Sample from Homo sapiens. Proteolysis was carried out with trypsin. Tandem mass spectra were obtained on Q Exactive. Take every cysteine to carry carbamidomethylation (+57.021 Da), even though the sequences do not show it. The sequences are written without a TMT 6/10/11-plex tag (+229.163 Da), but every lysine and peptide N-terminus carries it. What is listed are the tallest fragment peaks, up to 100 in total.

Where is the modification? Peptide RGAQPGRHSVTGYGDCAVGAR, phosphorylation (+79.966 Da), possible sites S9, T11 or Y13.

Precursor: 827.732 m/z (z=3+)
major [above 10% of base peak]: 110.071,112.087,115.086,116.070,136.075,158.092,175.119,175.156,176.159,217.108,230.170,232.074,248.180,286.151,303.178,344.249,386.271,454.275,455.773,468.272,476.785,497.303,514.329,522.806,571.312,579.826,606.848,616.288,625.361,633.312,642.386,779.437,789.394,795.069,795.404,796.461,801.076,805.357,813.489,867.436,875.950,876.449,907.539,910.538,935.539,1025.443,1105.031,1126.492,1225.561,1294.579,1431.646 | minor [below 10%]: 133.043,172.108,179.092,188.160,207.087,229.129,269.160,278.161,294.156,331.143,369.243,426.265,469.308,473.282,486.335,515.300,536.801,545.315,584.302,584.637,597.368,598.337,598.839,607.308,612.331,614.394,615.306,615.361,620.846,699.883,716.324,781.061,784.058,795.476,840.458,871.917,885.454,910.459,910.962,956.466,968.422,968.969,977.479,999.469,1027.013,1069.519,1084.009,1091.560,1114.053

Placement on S9 fits y11 at 1126.492 and y12 at 1225.561; placement on T11 does not. Ion(s) y10 at 1025.443, y11 at 1126.492 and y12 at 1225.561: match for S9, no match for Y13. Answer: S9 (RGAQPGRHS[Phospho]VTGYGDCAVGAR).

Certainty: 99%
Peak labels: imm. H 110.07, imm. R-NH3 112.09, imm. C(cam) 133.04, imm. Y 136.08, y1-NH3 158.09, y1 175.12, y2-NH3 229.13, intact tag 230.17, int. CA 232.07, y3-NH3 286.15, y3 303.18, int. CAV 331.14, b1 386.27, b2-NH3 426.27, b7-NH3²⁺ 468.27, y5 473.28, b7²⁺ 476.79, a3 486.34, b3-NH3 497.30, b3 514.33, b8-NH3²⁺ 536.80, b8²⁺ 545.32, b9-H3PO4²⁺ 579.83, a4 614.39, y6-NH3 616.29, b4-NH3 625.36, y6 633.31, b4 642.39, y14-H3PO4²⁺ 716.32, b6-NH3 779.44, p-H3PO4³⁺ 795.07, b6 796.46, y8 805.36, b15-H3PO4²⁺ 875.95, b15-H3PO4²⁺ isotope 876.45, b7-NH3 935.54, y9 968.42, y20-H3PO4²⁺ 999.47, y10 1025.44, b19-H3PO4²⁺ 1069.52, y11 1126.49, y12 1225.56, y13-H3PO4 1294.58, y14-H3PO4 1431.65